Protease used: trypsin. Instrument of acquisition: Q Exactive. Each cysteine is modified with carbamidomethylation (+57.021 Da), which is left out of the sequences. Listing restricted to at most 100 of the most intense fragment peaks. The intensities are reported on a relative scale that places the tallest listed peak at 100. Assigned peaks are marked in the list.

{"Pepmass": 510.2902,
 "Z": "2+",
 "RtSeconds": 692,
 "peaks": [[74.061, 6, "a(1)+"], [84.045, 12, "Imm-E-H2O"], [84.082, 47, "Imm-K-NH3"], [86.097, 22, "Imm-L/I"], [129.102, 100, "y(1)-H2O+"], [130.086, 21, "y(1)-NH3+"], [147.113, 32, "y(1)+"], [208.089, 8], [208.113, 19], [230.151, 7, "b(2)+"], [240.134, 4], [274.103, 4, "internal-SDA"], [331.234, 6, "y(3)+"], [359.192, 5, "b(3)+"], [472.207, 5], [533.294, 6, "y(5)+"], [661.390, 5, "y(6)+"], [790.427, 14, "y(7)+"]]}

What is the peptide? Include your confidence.
#1 TKEKSDAIK (99%)